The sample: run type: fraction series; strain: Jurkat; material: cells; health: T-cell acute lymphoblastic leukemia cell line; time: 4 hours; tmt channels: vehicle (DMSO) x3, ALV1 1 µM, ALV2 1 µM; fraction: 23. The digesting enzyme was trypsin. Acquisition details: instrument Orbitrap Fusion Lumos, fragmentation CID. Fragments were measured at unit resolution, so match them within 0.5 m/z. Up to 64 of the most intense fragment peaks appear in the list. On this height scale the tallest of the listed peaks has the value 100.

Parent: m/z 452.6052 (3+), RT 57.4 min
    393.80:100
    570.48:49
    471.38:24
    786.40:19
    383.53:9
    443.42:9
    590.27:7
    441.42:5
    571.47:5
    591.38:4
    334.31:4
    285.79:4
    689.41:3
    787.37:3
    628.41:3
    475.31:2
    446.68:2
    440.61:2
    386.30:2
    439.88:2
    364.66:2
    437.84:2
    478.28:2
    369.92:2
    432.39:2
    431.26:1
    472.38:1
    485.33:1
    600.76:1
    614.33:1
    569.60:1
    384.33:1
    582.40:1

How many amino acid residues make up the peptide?
A total of 9 residues.

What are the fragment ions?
[(285.79, "b3^2"), (334.31, "b4^2"), (383.53, "b5^2"), (393.80, "y6^2"), (441.42, "b6^2"), (443.42, "a2 or y7^2"), (446.68, "parent-H2O^3"), (471.38, "b2"), (472.38, "b2+i"), (475.31, "y3"), (570.48, "b3"), (571.47, "b3+i"), (590.27, "y4"), (689.41, "y5"), (786.40, "y6"), (787.37, "y6+i")]

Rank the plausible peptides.
IK(tmt)VPVDWNR, probability 99%

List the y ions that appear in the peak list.
y3, y4, y5 and y6.

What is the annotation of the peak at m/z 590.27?
Assignment for m/z 590.27: y4, i.e. the last 4 residues (DWNR), charge 1+.

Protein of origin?
Plastin-2 (LCP1, P13796), residues 433 to 441.